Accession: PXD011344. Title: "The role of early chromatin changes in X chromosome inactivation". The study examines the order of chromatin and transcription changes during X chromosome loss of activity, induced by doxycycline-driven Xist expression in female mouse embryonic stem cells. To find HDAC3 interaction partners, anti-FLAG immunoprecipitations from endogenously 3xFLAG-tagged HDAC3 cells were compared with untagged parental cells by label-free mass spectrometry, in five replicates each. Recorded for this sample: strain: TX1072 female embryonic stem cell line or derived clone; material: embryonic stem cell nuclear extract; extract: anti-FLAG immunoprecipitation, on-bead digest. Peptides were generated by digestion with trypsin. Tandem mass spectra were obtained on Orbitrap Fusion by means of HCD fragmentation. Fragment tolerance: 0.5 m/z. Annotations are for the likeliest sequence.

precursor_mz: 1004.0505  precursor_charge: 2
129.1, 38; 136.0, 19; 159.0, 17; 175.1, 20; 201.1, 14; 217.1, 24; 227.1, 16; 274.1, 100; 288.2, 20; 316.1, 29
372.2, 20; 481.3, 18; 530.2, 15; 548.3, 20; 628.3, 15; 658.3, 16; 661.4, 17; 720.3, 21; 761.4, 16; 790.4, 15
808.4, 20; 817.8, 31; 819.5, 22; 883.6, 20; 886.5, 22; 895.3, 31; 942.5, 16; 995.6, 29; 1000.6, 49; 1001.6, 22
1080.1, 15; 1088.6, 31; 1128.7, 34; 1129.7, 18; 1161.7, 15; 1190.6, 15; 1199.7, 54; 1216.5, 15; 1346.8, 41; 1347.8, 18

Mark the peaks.
y1 = 175.1 | y2 = 274.1 | y6 = 658.3 | y8 = 886.5 | y9 = 1000.6 | y10 = 1128.7 | y11 = 1199.7 | y12 = 1346.8 | y16++ = 895.3 | b5 = 548.3 | b6 = 661.4 | b7 = 808.4 | y3-NH3 = 372.2 | b2-H2O = 201.1 | b5-H2O = 530.2 | b7-H2O = 790.4 | y9 isotope = 1001.6 | y10 isotope = 1129.7 | y12 isotope = 1347.8

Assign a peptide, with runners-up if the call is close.
FAISELFAKNDLAVVDVR (confidence 99%)

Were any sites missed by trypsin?
Cleavage did not occur after K9; the total is 1.

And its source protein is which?
Nucleolin (Ncl, P09405), residues 327 to 344.

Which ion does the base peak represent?
m/z 274.1 is y2: the last 2 residues (VR), charge 1+.

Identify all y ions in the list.
y1, y2, y6, y8, y9, y10, y11, y12 and y16.